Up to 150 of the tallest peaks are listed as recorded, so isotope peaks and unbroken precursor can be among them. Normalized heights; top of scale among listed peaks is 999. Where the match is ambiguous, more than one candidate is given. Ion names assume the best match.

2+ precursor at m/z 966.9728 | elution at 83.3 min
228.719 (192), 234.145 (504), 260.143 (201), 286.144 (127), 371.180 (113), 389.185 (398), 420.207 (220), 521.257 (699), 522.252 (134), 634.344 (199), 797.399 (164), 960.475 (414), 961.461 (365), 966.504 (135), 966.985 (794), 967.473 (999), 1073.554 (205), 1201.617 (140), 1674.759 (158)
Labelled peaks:
234.145: y2 +SK
420.207: y4 +GE
521.257: y5 +T
634.344: y6 +I
797.399: y7 +Y
960.475: y8 +Y
1073.554: y9 +I
1201.617: y10 +Q
260.143: b2 +MK
389.185: b3 +E
371.180: b3-18
Top hit: MKENQTQIYYITGESK 0.99
Modifications: none
Calculated mass: 1931.9299 Da
Precursor error: +0.6 ppm
Bond coverage: 10 of 15
Source protein: Heat shock protein 90 (hsp-90, Q18688)
Position in protein: 454-469

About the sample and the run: Source organism: Caenorhabditis elegans. Conditions of this sample: material: whole animals, neuronal proteins labelled by TurboID; genotype: pan-neuronal pkc-1(A160E) gain of function; pan-neuronal TurboID; time: young adult; extract: streptavidin-enriched proteins, total peptides. The proteins underwent trypsin digestion. Fragmentation: HCD; instrument: Q Exactive HF.